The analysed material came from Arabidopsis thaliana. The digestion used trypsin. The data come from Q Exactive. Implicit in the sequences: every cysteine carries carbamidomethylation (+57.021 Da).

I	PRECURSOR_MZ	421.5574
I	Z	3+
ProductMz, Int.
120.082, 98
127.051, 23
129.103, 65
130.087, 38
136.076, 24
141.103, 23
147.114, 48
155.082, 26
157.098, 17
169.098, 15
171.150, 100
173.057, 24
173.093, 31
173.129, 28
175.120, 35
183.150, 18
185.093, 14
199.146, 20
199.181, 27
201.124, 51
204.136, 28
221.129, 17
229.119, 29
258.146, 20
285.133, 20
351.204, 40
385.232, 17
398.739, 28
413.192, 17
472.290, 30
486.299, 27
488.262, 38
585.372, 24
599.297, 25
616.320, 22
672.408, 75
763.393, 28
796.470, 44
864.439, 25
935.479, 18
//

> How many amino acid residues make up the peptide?
Residue count: 11.

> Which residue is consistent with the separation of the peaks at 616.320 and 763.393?
That is a gap of 147.073, so it matches phenylalanine (F) (residue mass 147.068).

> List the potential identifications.
VVEATFQHFGK
Assignment confidence: 99%
Next best: none in contention

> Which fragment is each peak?
147.114 [y1], 204.136 [y2], 351.204 [y3], 488.262 [y4], 616.320 [y5], 763.393 [y6], 864.439 [y7], 935.479 [y8], 199.146 [b2], 129.103 [y1-H2O], 130.087 [y1-NH3], 599.297 [y5-NH3], 171.150 [a2], 155.082 [int AT-H2O], 173.093 [int AT], 201.124 [int VE-CO], 229.119 [int VE], 120.082 [F immonium]